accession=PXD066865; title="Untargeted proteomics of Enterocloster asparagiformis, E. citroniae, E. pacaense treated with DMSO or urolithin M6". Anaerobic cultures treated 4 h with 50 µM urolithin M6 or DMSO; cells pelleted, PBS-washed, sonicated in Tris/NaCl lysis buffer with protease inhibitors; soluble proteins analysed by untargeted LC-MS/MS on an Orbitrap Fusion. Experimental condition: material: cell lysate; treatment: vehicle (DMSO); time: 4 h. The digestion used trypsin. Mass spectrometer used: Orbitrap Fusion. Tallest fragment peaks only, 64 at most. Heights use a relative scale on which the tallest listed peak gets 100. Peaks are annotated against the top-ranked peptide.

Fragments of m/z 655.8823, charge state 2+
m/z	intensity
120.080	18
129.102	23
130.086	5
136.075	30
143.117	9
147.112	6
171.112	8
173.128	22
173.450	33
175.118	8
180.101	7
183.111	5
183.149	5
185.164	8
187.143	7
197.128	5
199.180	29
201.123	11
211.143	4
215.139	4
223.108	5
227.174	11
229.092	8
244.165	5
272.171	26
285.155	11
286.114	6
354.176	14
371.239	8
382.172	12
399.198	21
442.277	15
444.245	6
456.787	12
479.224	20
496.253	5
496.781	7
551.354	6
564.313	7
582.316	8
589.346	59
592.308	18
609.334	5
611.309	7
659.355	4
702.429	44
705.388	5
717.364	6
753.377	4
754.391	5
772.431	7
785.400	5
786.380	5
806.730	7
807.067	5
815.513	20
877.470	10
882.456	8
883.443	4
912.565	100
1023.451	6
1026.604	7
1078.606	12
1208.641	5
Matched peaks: y1 (175.118); y2 (272.171); y3 (371.239); y4 (442.277); y5 (589.346); y6 (702.429); y7 (815.513); y8 (912.565); y8++ (456.787); y9 (1026.604); b2 (171.112); b3 (285.155); b4 (399.198); b5 (496.253); b6 (609.334); b4-NH3 (382.172); b5-NH3 (479.224); b6-NH3 (592.308); b7-NH3 (705.388); a2 (143.117); int PI-CO (183.149); int VP (197.128); int II-CO (199.180); int PI (211.143); int II (227.174); int NN (229.092); int GNN (286.114); immonium F (120.080)
Candidates, best first:
1. IGNNPIIFAVPR (prob. 0.70)
2. IGNNPLIFAVPR (prob. 0.30)
Neutral mass: 1309.750 Da